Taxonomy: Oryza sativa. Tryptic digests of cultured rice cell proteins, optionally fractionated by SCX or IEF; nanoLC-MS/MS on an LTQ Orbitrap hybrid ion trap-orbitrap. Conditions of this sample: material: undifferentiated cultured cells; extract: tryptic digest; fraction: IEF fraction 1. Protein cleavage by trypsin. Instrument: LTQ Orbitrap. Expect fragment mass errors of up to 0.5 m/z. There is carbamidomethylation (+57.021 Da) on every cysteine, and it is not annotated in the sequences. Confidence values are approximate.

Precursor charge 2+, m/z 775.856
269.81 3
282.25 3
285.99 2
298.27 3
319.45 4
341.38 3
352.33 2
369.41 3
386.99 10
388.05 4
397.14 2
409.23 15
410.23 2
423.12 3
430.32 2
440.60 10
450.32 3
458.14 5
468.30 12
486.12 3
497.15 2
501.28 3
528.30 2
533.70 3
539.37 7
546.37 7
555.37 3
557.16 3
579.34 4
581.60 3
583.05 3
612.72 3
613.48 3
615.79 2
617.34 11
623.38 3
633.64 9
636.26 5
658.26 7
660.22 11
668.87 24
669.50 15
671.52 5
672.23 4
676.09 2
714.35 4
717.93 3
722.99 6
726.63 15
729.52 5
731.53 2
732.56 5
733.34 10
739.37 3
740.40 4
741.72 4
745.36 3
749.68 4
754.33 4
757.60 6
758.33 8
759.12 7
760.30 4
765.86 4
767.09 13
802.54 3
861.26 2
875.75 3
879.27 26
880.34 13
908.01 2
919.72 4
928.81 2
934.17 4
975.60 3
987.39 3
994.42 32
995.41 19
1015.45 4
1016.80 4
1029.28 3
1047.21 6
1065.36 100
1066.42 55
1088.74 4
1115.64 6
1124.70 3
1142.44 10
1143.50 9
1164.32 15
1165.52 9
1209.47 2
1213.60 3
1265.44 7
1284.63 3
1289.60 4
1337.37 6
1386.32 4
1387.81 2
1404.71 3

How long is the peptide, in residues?
Number of residues: 14.

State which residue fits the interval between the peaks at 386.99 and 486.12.
The spacing of 99.13 matches valine (V), whose residue mass is 99.07.

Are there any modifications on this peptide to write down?
No modification to report.

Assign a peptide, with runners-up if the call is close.
VDATVADFDAHFDK - 99%

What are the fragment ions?
y9 = 1065.36, y9 iso1 = 1066.42, y8 = 994.42, y7 = 879.27, y12++ = 668.87, y8 iso1 = 995.41, y3 = 409.23, y10 = 1164.32, y13++ = 726.63, y7 iso1 = 880.34, parent-H2O++ = 767.09, b5-H2O = 468.30, y5 = 617.34, b11 = 1142.44, y7++ = 440.60, b4 = 386.99, b11 iso1 = 1143.50, y11++ = 633.64, y10 iso1 = 1165.52, y4 = 546.37, y11 = 1265.44, a5 = 458.14, b12 = 1289.60, y6-H2O = 714.35, b7 = 672.23, b4 iso1 = 388.05, b5 = 486.12, b6 = 557.16, b10-H2O = 987.39, y7-H2O = 861.26, b3 = 285.99, y3 iso1 = 410.23

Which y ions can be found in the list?
y3, y4, y5, y7, y8, y9, y10, y11, y12 and y13.

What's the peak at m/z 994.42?
m/z 994.42 is y8: the last 8 residues (DFDAHFDK), charge 1+.

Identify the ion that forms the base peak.
The peak at m/z 1065.36 belongs to y9, i.e. the last 9 residues (ADFDAHFDK), charge 1+.

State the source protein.
Thioredoxin-like protein Clot (Os06g0320000, Q5Z9Z3), residues 6 to 19.